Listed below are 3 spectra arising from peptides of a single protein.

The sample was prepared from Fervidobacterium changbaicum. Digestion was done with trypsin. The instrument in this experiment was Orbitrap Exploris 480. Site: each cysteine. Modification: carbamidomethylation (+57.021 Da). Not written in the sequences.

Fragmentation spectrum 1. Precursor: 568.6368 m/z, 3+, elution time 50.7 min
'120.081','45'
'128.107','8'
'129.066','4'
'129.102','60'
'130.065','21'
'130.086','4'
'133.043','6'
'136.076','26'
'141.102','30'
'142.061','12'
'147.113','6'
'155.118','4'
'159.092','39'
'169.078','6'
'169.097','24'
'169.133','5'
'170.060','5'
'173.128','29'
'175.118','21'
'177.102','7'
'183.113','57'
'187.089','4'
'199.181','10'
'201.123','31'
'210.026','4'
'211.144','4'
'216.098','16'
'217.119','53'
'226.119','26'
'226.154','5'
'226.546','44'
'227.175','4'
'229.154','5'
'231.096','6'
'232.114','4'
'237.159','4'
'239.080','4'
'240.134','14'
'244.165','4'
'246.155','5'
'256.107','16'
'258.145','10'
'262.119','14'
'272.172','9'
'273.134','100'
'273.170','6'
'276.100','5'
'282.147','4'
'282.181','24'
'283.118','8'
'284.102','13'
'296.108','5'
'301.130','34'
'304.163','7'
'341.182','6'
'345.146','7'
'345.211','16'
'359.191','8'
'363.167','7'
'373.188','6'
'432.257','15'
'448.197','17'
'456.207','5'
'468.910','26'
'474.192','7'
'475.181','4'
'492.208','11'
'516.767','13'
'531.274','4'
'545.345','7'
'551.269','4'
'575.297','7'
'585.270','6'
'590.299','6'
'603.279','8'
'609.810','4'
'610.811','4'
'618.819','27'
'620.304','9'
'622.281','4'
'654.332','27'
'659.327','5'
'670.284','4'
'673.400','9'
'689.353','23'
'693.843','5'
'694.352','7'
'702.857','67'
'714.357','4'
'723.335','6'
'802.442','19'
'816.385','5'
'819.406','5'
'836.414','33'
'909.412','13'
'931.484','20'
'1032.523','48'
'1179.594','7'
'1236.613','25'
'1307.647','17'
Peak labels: 120.081 = Imm-F, 173.128 = a2, 175.118 = y1, 183.113 = b2-H2O, 201.123 = b2, 226.119 = internal-PAG, 273.170 = y4 2+, 282.181 = b3-H2O, 304.163 = y2, 373.188 = internal-PAGF, 432.257 = y3, 468.910 = y12 3+, 516.767 = y8 2+, 545.345 = y4, 590.299 = y9 2+, 603.279 = internal-PAGFTE, 609.810 = y10-H2O 2+, 618.819 = y10 2+, 654.332 = y11 2+, 673.400 = y5, 693.843 = y12-H2O 2+, 694.352 = y12-NH3 2+, 702.857 = y12 2+, 802.442 = y6, 931.484 = y7, 1032.523 = y8, 1179.594 = y9, 1236.613 = y10, 1307.647 = y11
ID: VTVPAGFTEEQIKER
Assignment confidence: high

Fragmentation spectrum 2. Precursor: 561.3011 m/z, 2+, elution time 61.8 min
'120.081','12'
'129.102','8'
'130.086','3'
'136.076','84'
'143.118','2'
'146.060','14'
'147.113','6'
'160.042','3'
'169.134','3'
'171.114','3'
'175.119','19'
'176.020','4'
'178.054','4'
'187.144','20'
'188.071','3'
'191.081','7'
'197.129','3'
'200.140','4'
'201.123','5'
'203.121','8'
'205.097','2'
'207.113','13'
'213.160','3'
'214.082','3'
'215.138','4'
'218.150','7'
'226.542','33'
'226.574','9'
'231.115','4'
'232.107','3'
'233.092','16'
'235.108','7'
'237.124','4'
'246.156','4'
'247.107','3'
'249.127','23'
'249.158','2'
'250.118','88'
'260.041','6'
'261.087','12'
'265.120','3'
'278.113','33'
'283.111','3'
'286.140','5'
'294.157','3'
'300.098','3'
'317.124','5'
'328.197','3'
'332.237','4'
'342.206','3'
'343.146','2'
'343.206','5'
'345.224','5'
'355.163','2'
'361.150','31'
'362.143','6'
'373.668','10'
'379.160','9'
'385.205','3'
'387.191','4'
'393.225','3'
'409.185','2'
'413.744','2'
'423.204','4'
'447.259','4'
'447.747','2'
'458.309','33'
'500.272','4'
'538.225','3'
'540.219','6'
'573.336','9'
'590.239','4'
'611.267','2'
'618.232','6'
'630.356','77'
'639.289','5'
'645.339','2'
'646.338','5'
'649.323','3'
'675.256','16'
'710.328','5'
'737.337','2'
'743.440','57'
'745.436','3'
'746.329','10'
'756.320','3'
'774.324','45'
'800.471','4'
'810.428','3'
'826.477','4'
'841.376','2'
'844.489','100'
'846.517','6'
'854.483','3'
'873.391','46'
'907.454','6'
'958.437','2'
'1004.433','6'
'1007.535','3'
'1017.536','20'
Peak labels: 136.076 = Imm-Y, 143.118 = internal-IG-CO, 171.114 = internal-IG, 175.119 = y1, 187.144 = internal-TI-CO, 197.129 = internal-TI-H2O, 213.160 = internal-IV, 215.138 = internal-TI, 237.124 = internal-YT-CO, 246.156 = y2, 247.107 = internal-YT-H2O, 250.118 = a2, 261.087 = b2-NH3, 265.120 = internal-YT, 278.113 = b2, 286.140 = internal-IGD, 328.197 = y3-NH3, 345.224 = y3, 361.150 = b3-H2O, 379.160 = b3, 385.205 = internal-GDIV, 413.744 = y8-H2O 2+, 458.309 = y4, 573.336 = y5, 630.356 = y6, 743.440 = y7, 826.477 = y8-H2O, 844.489 = y8
ID: NYTIGDIVAR
Assignment confidence: high

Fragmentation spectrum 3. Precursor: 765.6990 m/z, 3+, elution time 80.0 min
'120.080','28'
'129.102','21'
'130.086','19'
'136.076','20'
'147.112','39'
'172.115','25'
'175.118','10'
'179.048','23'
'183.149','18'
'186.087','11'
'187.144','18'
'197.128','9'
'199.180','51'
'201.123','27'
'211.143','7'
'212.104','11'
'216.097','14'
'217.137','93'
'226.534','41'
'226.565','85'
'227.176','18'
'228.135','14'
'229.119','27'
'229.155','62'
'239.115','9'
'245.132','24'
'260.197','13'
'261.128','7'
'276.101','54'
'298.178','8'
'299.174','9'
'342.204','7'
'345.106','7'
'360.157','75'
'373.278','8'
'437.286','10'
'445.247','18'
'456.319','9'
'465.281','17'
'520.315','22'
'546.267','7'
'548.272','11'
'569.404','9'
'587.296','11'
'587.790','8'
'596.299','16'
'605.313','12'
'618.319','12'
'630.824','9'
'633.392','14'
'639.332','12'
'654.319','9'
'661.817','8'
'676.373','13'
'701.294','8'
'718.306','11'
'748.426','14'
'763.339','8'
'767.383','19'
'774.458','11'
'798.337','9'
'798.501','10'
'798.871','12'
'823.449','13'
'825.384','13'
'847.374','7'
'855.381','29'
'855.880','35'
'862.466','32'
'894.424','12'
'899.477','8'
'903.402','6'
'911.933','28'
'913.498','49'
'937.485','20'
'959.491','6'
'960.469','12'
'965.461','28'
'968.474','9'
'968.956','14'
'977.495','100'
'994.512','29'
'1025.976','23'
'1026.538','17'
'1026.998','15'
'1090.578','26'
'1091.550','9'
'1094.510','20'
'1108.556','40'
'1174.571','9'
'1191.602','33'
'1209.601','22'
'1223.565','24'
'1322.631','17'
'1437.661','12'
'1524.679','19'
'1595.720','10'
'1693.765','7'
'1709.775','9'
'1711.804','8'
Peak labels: 120.080 = Imm-F, 129.102 = y1-H2O, 130.086 = y1-NH3, 147.112 = y1, 217.137 = a2, 245.132 = b2, 342.204 = internal-LDI, 360.157 = b3, 618.319 = y5, 661.817 = y11 2+, 855.381 = y15 2+, 855.880 = y15 2+ isotope, 894.424 = y7, 903.402 = y16-NH3 2+, 911.933 = y16 2+, 965.461 = y8, 968.474 = y17 2+, 1025.976 = y18 2+, 1094.510 = y9, 1223.565 = y10, 1322.631 = y11, 1437.661 = y12, 1524.679 = y13, 1595.720 = y14, 1709.775 = y15
ID: MLDIINASDVEEAEFGREEK
Assignment confidence: high

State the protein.
Leucine--tRNA ligase (leuS, A0ABX5QTT4).

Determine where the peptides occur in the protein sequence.
NYTIGDIVAR (54-63), MLDIINASDVEEAEFGREEK (639-658), VTVPAGFTEEQIKER (774-788).

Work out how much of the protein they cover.
They cover 45 of 818 residues (6%).